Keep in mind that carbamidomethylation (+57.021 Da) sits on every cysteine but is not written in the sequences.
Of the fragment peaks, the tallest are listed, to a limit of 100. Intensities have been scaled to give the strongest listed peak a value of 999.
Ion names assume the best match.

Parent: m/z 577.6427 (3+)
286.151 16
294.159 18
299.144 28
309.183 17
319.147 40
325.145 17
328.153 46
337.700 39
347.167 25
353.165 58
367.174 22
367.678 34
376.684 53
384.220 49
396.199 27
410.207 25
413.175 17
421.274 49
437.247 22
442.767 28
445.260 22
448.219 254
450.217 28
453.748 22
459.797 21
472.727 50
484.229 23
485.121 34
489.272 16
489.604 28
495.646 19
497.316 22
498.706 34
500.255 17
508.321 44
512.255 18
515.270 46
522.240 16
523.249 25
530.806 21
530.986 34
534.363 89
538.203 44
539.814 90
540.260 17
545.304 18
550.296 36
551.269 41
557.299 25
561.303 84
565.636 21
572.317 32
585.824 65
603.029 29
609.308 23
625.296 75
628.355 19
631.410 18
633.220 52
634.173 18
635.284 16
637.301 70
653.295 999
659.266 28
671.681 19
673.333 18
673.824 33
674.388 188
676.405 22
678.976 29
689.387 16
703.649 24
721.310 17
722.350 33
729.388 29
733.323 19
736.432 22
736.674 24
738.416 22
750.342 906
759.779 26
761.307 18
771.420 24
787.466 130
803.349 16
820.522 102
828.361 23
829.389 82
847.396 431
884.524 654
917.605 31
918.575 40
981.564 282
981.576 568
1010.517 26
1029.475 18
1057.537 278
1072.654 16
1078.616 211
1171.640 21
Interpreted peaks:
448.219,y4
561.303,y5 +L
674.388,y6 +I
337.700,y6 2+
787.466,y7 +L
884.524,y8 +P
442.767,y8 2+
981.576,y9 +P
1078.616,y10 +P
539.814,y10 2+
653.295,b7
750.342,b8 +P
847.396,b9 +P
472.727,b10 2+ +P
1057.537,b11 +L
585.824,b12 2+ +I
771.420,y15-NH3 2+
635.284,b7-H2O
733.323,b8-NH3
829.389,b9-H2O
722.350,a8
534.363,int(PPLIL)
631.410,int(PPPLIL)
Top hit: GDRGPP(+15.99)GPPPLILP(+15.99)GMK (0.30); or anything else (0.70)

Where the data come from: Species sampled: Mus musculus. The study asks how altered mechanical forces after unilateral pneumonectomy spatially control blood vessel formation during mouse lung regrowth. Extracellular matrix was isolated from proximal and peripheral lung regions of sham-operated and pneumonectomy-treated mice (three each) and profiled by proteomics. Conditions of this sample: strain: C57BL/6; material: lung; extract: extracellular matrix. Digestion of the proteins employed trypsin. The instrument was Q Exactive HF.